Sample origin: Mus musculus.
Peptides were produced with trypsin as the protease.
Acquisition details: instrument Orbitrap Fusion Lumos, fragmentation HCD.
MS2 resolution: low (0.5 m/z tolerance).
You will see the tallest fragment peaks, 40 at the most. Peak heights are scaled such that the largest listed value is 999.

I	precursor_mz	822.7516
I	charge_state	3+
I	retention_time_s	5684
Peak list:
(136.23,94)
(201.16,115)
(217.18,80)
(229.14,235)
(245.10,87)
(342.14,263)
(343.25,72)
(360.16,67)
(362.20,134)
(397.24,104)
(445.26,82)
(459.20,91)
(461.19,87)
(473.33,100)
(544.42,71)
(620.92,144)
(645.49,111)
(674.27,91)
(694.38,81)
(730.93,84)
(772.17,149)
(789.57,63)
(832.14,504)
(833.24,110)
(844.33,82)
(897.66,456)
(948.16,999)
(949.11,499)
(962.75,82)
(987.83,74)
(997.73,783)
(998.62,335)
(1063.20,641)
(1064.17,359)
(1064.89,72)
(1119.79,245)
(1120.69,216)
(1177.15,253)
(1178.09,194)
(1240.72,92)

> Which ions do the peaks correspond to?
201.16 (a2+), 229.14 (b2+), 342.14 (b3+), 362.20 (y3+), 445.26 (a4+), 461.19 (y4+), 473.33 (b4+), 544.42 (a5+), 645.49 (y6+), 694.38 (y12++), 832.14 (y15++), 897.66 (y16++), 948.16 (y17++), 987.83 (y9+), 997.73 (y18++), 1063.20 (y19++), 1119.79 (y20++), 1177.15 (y21++)

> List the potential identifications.
1. IDIMVTMGFARDEINDALVSQK (99%)

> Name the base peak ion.
The ion observed at m/z 948.16 is y17++. It represents the last 17 residues (TMGFARDEINDALVSQK), charge 2+.